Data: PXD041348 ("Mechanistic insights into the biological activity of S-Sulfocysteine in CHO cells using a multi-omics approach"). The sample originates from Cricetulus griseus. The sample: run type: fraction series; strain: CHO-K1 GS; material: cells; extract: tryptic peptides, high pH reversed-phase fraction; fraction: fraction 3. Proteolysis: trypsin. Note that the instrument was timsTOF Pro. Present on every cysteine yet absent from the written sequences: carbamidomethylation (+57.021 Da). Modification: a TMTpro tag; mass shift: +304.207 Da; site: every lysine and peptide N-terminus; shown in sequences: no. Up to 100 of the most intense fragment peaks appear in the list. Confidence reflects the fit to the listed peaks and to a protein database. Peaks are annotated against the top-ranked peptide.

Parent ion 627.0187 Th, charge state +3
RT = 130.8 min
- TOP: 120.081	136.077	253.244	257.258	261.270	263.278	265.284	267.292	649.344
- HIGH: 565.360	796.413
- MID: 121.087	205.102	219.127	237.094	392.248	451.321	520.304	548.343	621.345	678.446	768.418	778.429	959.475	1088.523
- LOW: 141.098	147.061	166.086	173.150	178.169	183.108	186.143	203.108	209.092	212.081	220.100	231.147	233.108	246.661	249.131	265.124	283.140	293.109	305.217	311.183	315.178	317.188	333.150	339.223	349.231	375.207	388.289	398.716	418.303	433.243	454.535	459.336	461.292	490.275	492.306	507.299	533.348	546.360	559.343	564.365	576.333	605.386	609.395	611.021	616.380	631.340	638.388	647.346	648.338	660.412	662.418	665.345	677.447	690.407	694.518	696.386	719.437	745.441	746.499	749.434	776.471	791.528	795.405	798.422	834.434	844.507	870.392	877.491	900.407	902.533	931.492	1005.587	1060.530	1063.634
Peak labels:
451.32: y1
565.36: y2
678.45: y3
791.53: y4
392.25: b1
520.30: b2
649.34: b3
796.41: b4
959.48: b5
1088.52: b6
631.34: b3-H2O
492.31: a2
768.42: a4
1060.53: a6
621.35: precursor-NH3^3
120.08: F immonium
136.08: Y immonium
Assignment: SQEFYELLNK
ID confidence: firm
Close rivals: n/a
Chemical formula: C74[13C]14H137N15[15N]4O25; Mass error: -2.2 ppm; Share of listed intensity explained: 39%; Bonds covered: 9 of 9; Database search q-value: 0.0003; Protein match: Iodotyrosine deiodinase 1 (Iyd, G3GU08); Location: 86-95; Protein's organism: Cricetulus griseus; Precursor neutral mass: 1878.034 Da